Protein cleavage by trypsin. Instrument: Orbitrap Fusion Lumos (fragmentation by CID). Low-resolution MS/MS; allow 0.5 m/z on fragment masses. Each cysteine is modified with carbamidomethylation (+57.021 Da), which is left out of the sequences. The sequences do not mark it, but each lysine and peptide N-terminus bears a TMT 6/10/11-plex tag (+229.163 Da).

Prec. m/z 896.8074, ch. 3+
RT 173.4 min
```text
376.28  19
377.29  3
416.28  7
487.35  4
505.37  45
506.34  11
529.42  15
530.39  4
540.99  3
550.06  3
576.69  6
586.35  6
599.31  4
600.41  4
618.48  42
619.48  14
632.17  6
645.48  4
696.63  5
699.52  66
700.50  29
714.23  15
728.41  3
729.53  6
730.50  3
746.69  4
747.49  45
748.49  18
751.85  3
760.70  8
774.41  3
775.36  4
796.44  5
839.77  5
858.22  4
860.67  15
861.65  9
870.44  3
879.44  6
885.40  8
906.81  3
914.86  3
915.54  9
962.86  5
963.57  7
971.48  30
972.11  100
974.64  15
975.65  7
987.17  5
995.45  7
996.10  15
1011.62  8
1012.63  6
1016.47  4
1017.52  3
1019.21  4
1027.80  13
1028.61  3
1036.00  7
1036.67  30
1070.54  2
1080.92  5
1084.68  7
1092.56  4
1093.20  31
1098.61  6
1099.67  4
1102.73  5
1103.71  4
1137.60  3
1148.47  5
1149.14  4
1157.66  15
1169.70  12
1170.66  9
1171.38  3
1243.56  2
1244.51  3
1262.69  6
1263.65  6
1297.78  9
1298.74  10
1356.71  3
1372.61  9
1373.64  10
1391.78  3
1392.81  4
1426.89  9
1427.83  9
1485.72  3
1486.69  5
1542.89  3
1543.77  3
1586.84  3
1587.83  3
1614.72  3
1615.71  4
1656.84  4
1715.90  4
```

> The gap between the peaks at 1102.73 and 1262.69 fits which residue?
Observed difference: 159.96. Matching residue: cysteine (C) with carbamidomethylation. Residue mass: 160.03.

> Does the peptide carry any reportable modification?
Negative.

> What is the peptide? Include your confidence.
{"WIGLPTNSAQECQNLEIEK": "almost certain"}

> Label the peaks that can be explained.
376.28 -> y1, 377.29 -> y1 13C, 416.28 -> b1, 487.35 -> y2-H2O, 505.37 -> y2, 506.34 -> y2 13C, 529.42 -> b2, 530.39 -> b2 13C, 586.35 -> b3, 600.41 -> y3-H2O, 618.48 -> y3, 619.48 -> y3 13C, 696.63 -> y9++, 699.52 -> b4, 700.50 -> b4 13C, 714.23 -> b11++, 729.53 -> y4-H2O, 747.49 -> y4, 748.49 -> y4 13C, 860.67 -> y5, 861.65 -> y5 13C, 971.48 -> b15++, 974.64 -> y6, 975.65 -> y6 13C, 995.45 -> y15++, 1011.62 -> b7, 1012.63 -> b7 13C, 1084.68 -> y7-H2O, 1098.61 -> b8, 1099.67 -> b8 13C, 1102.73 -> y7, 1103.71 -> y7 13C, 1169.70 -> b9, 1170.66 -> b9 13C, 1262.69 -> y8, 1297.78 -> b10, 1391.78 -> y9, 1426.89 -> b11, 1427.83 -> b11 13C, 1586.84 -> b12, 1587.83 -> b12 13C

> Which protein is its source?
Transcription factor Dp-2 (TFDP2, Q14188), residues 206 to 224.

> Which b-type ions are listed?
b1, b2, b3, b4, b7, b8, b9, b10, b11, b12 and b15.